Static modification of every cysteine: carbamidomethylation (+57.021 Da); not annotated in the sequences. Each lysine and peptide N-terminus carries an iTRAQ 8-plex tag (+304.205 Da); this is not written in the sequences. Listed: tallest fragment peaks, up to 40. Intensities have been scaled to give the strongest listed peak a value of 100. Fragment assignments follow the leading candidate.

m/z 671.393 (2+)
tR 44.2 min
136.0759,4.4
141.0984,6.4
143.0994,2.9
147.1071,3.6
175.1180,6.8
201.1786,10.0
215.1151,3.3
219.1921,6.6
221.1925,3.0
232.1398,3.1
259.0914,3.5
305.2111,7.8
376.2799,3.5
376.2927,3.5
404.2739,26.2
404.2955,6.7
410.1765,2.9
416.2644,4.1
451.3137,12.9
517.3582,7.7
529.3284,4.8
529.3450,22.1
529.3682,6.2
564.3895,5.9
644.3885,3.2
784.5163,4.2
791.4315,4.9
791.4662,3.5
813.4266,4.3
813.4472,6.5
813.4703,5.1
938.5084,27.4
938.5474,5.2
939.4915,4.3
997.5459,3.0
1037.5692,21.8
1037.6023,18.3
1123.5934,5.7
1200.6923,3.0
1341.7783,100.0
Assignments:
y1+: 175.1180
y2+: 232.1398
y4+: 416.2644
y5+: 529.3450
y7+: 791.4315
y8+: 938.5084
b1+: 404.2739
b4+: 813.4472
y2-NH3+: 215.1151
a1+: 376.2799
p+: 1341.7783
whole tag: 305.2111
Peptide: VFFDIAIGR, 0.99
Modified residues: only the fixed ones
Calculated monoisotopic mass: 1340.7759 Da
Share of listed intensity explained: 56%
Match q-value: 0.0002
Protein match: Peptidyl-prolyl cis-trans isomerase (Ahy_A06g027576, A0A445CP77)
Location: 61-69
Neutral mass: 1340.771 Da

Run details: In terms of species, the sample is from Arachis hypogaea. Digestion protease: trypsin. The experiment used TripleTOF 5600 as its mass spectrometer.